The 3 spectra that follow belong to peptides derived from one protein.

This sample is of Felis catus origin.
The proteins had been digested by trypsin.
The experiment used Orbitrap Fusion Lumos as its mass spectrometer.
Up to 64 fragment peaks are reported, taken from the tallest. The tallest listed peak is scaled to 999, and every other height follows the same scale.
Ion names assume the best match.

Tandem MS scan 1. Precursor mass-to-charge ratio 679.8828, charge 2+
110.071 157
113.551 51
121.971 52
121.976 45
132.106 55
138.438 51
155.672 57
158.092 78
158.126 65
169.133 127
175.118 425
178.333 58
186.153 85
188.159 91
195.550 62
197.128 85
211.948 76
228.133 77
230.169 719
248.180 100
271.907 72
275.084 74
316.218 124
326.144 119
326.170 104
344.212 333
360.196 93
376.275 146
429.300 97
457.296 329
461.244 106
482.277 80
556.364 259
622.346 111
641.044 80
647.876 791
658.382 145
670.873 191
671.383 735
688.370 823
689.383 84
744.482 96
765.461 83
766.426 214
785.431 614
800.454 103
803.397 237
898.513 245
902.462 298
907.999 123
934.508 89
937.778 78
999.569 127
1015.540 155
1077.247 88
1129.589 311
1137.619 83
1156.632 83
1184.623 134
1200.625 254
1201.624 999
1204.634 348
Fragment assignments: 688.370 (y6) | 671.383 (b4) | 230.169 (whole tag) | 785.431 (b5) | 175.118 (y1) | 344.212 (b1) | 457.296 (b2) | 902.462 (y8) | 556.364 (b3) | 898.513 (b6) | 803.397 (y7) | 670.873 (parent-H2O 2+) | 1015.540 (y9) | 999.569 (b7) | 316.218 (a1) | 461.244 (y4) | 429.300 (a2) | 360.196 (y3) | 158.092 (y1-NH3) | 228.133 (internal NI)
First choice: (+229.16)-NLVDNITGQR (prob. 0.99)

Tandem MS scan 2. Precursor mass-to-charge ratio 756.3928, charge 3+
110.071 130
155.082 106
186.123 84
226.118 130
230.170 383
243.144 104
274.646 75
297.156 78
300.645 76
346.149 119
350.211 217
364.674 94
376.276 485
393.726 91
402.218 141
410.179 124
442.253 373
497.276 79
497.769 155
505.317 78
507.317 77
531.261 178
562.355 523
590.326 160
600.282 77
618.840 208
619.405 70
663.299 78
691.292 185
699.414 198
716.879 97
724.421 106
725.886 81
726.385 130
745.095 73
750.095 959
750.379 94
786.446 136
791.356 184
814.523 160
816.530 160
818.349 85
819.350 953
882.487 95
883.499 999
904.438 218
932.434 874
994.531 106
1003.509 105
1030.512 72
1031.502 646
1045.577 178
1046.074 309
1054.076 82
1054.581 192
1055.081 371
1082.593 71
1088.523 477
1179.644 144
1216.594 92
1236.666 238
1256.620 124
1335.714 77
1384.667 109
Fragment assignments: 883.499 (y5) | 819.350 (b5) | 932.434 (b6) | 1031.502 (b7) | 562.355 (y2) | 376.276 (y1) | 1088.523 (b8) | 230.170 (whole tag) | 442.253 (y5 2+) | 1236.666 (y9) | 904.438 (a6) | 350.211 (y3 2+) | 618.840 (y9 2+) | 699.414 (y3) | 691.292 (b4) | 791.356 (a5) | 531.261 (b3) | 590.326 (y8 2+) | 497.769 (y6-NH3 2+) | 1179.644 (y8) | 402.218 (b2) | 786.446 (y4) | 226.118 (internal QP) | 110.071 (H immonium) | 1256.620 (b10) | 1384.667 (b11) | 994.531 (y6-NH3) | 155.082 (internal GP) | 1003.509 (a7) | 393.726 (y4 2+) | 497.276 (y6-H2O 2+) | 297.156 (internal PAQ) | 663.299 (a4) | 1082.593 (y7)
First choice: (+229.16)-GDEC(+57.02)QLVGPAQPSHWK(+229.16) (prob. 0.99)

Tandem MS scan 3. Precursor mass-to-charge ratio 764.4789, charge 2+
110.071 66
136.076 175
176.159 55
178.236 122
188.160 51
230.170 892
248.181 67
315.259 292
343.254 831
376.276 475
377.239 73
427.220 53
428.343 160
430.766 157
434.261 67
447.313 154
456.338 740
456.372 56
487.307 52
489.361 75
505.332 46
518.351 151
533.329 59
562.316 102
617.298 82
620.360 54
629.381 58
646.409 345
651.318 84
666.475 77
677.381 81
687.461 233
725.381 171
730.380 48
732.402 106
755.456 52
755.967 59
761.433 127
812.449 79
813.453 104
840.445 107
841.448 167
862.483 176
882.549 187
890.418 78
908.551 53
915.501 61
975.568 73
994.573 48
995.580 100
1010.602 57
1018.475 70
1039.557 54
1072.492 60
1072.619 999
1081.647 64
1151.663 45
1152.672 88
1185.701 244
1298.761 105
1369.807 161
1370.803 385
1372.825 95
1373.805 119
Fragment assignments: 1072.619 (y8) | 230.170 (whole tag) | 343.254 (b1) | 456.338 (b2) | 376.276 (y1) | 646.409 (y4) | 315.259 (a1) | 1185.701 (y9) | 882.549 (b6) | 862.483 (y6) | 428.343 (a2) | 447.313 (y2) | 518.351 (y3) | 761.433 (y5) | 1152.672 (b9) | 666.475 (b4) | 975.568 (y7) | 1081.647 (b8) | 755.967 (parent-NH3 2+) | 629.381 (y4-NH3) | 1010.602 (b7) | 427.220 (internal PLTD)
First choice: (+229.16)-LLPLTDQAAK(+229.16) (prob. 0.99)
Probable co-eluting peptide: (+229.16)-FGVSGYPTIK(+229.16)/2 at m/z 763.95, with 434.261 (b2) | 489.361 (y2) | 533.329 (b3) | 620.360 (b4) | 677.381 (b5) | 687.461 (y4) | 840.445 (b6) | 994.573 (y7)

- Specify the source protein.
  Plectin (PYGM, A0ABI7VTX6).